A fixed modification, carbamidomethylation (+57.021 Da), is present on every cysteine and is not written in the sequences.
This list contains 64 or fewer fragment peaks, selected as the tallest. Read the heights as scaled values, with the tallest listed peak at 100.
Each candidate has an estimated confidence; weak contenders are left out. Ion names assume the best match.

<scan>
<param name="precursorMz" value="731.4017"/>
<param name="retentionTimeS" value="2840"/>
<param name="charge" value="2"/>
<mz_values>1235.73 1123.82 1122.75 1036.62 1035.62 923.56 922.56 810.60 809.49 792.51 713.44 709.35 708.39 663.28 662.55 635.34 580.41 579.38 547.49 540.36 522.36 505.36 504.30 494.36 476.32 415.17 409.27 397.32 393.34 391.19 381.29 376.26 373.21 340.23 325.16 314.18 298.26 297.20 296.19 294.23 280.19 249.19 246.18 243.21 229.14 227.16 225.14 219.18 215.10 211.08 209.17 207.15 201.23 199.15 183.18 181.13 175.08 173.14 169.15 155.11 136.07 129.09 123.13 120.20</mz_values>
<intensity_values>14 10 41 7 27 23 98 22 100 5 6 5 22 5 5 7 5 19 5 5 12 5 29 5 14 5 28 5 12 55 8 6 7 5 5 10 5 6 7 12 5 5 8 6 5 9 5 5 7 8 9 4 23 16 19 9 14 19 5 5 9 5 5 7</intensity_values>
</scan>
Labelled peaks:
175.08 y1 +R
246.18 y2 +A
393.34 y3 +F
579.38 y5 +SV
708.39 y6 +E
809.49 y7 +T
922.56 y8 +I
1035.62 y9 +L
1122.75 y10 +S
1235.73 y11 +L
227.16 b2 +EP
340.23 b3 +L
540.36 b5 +SL
229.14 y2-NH3
376.26 y3-NH3
792.51 y7-NH3
209.17 b2-H2O
409.27 b4-H2O
522.36 b5-H2O
635.34 b6-H2O
199.15 a2
120.20 imm(F)
580.41 y5 isotope
709.35 y6 isotope
810.60 y7 isotope
923.56 y8 isotope
1036.62 y9 isotope
1123.82 y10 isotope
Sequence: EPLSLITESVFAR (confident, 99%)
Chemical formula: C66H108N16O21; Monoisotopic mass: 1460.7875 Da; Precursor mass error: +0.9 ppm; Explained intensity: 61%; Backbone bonds with an ion: 10 of 12; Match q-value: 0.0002; Neutral mass: 1460.789 Da

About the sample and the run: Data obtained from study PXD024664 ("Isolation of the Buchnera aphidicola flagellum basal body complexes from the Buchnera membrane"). This sample is of Buchnera aphidicola str. APS (Acyrthosiphon pisum) origin. Conditions of this sample: strain: APS (symbiont of Acyrthosiphon pisum); material: Buchnera cells isolated from pea aphids; host: Acyrthosiphon pisum line LSR1, 4th instar. The protease used was trypsin. The spectra were recorded on Orbitrap Fusion. Fragments were measured at unit resolution, so match them within 0.5 m/z.